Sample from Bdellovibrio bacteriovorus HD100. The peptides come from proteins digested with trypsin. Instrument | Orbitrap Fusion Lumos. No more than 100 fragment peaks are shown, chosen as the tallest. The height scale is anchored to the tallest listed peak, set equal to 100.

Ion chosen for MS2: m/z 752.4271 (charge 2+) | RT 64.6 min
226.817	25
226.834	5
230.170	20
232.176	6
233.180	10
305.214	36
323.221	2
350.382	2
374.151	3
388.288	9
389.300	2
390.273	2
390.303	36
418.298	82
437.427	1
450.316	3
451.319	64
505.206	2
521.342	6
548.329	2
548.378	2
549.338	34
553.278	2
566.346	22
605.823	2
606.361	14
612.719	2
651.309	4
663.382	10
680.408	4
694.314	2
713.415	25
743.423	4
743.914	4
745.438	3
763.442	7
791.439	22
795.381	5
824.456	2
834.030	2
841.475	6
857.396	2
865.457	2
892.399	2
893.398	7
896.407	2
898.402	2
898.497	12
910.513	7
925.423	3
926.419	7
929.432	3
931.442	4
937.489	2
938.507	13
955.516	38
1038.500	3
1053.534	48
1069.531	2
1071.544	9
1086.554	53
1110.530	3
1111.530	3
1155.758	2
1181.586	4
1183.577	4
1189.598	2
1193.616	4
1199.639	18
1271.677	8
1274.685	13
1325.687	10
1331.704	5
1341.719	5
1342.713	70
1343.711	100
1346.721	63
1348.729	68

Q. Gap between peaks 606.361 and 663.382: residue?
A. The spacing of 57.021 matches glycine (G), whose residue mass is 57.021.

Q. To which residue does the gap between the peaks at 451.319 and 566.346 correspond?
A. They sit 115.027 apart, and that matches aspartate (D) (residue mass 115.027).

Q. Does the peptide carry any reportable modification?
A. Modified: yes (a TMTpro tag on the N-terminus and a TMTpro tag on K8).

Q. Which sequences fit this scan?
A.
  (+304.21)-IMGGQFDK(+304.21)	very strong

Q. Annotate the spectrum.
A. intact tag = 305.214; internal-MGGQ = 374.151; a1 = 390.303; b1 = 418.298; y1 = 451.319; a2 = 521.342; b2 = 549.338; y2 = 566.346; b3 = 606.361; b4 = 663.382; y3 = 713.415; precursor-H2O++ = 743.423; precursor-NH3++ = 743.914; a5 = 763.442; b5 = 791.439; y4 = 841.475; y5 = 898.497; a6 = 910.513; b6 = 938.507; y6 = 955.516; b7 = 1053.534; y7-NH3 = 1069.531; y7 = 1086.554

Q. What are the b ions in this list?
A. b1, b2, b3, b4, b5, b6 and b7.

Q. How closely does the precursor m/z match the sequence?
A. Calc. m/z 752.4279, error -1.1 ppm.

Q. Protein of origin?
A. Putative signal peptide protein containing LysM motif (Bd2473, Q6MKC8), residues 411 to 418.